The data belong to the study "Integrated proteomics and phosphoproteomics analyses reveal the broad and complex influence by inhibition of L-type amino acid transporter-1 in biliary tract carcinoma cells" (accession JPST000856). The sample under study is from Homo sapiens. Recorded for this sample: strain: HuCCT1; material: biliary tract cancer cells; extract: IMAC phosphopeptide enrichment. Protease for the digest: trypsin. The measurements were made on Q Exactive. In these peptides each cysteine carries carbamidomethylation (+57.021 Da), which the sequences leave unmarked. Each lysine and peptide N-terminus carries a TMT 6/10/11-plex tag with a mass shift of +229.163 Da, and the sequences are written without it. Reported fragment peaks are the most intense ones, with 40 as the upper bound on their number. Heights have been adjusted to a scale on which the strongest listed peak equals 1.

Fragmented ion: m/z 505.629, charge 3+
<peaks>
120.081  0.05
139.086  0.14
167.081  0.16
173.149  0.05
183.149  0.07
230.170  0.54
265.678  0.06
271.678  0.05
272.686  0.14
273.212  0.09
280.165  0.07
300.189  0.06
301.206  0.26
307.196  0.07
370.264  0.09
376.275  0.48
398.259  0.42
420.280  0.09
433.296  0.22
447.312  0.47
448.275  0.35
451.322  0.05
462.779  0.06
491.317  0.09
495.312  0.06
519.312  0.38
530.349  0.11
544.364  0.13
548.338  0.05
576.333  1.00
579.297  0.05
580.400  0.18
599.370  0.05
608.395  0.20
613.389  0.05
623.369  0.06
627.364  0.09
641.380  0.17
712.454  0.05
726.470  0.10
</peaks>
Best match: PAPLPLS[Phospho]PGK (90%)
Formula: C62[13C]8H118N13[15N]2O19P
Calculated mass: 1513.8675 Da
Residues whose order the peaks leave open: P1-A2, P5-S7
Fragment annotation:
m/z 230.170: intact tag
m/z 265.678: y3(2+)
m/z 300.189: y4-H3PO4(2+)
m/z 370.264: a2
m/z 376.275: y1
m/z 398.259: b2
m/z 433.296: y2
m/z 495.312: b3
m/z 530.349: y3
m/z 580.400: a4
m/z 599.370: y4-H3PO4
m/z 608.395: b4
m/z 712.454: y5-H3PO4